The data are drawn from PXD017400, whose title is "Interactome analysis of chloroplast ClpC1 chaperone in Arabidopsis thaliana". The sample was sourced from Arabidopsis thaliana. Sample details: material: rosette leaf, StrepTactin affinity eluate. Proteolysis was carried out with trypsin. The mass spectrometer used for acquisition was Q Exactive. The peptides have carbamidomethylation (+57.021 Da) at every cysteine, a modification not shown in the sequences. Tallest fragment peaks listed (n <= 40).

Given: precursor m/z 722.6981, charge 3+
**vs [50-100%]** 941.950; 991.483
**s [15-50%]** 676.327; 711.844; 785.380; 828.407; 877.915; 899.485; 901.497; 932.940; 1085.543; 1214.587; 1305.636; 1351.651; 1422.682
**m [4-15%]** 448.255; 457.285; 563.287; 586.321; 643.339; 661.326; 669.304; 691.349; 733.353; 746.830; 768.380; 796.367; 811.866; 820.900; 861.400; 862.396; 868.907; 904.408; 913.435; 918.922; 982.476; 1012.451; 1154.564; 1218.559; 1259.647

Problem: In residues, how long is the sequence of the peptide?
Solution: 21 amino acid residues.

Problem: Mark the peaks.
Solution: 563.287 y5+ | 661.326 b14-NH3++ | 676.327 y12++ | 691.349 y6+ | 711.844 y13++ | 785.380 y14++ | 820.900 y15++ | 828.407 y7+ | 868.907 y16-H2O++ | 877.915 y16++ | 913.435 y17++ | 932.940 y18-H2O++ | 941.950 y18++ | 982.476 y19-H2O++ | 991.483 y19++ | 1085.543 y10+ | 1214.587 y11+ | 1351.651 y12+ | 1422.682 y13+

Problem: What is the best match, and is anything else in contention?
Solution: {"AIVGANAFAHESGIHQDGMLK": "very strong, 99%"}

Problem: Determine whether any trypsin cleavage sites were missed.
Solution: No, none.